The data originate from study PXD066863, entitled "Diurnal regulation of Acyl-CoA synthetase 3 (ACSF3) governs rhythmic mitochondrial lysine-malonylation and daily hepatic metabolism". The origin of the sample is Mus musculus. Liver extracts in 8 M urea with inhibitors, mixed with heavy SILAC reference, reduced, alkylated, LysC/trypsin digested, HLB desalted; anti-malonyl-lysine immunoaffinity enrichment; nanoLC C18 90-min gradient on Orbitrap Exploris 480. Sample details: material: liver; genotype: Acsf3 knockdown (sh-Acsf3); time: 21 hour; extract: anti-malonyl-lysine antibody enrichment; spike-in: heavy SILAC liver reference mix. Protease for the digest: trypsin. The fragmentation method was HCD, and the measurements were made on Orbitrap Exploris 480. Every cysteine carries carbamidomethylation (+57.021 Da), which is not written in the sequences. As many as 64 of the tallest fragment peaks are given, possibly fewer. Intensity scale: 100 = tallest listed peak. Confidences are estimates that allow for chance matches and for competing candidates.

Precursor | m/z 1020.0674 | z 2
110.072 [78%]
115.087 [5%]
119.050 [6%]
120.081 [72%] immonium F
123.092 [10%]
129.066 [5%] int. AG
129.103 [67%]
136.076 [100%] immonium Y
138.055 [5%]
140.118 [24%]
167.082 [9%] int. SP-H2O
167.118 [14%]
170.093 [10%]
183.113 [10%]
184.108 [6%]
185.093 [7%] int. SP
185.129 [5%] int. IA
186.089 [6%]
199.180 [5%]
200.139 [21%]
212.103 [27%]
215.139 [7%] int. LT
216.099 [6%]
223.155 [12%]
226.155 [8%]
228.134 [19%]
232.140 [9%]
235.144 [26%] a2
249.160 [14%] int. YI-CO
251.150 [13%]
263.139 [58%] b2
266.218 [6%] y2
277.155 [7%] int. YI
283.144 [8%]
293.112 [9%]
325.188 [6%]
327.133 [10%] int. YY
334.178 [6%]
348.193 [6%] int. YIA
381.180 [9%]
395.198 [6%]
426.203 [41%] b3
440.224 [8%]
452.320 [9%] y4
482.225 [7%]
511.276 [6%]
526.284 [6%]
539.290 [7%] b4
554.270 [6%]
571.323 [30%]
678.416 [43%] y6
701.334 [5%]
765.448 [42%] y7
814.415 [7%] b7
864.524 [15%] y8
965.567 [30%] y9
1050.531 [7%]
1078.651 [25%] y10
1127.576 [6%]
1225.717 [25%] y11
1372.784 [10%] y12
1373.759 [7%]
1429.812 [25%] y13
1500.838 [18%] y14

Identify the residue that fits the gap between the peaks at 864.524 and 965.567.
The gap is 101.043, which matches threonine (T), residue mass 101.048.

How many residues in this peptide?
18 residues.

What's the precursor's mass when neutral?
In daltons, 2038.120, from (m/z − 1.00728) × 2.

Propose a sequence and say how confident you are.
* VYYIAGFFLTVSPESVLK(+6) [99%]

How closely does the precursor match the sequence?
Calc. m/z 1020.0634, error +3.9 ppm.

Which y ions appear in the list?
y2, y4, y6, y7, y8, y9, y10, y11, y12, y13 and y14.

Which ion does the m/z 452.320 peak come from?
The peak at m/z 452.320 is assigned to y4, which represents the last 4 residues (SVLK), charge 1+.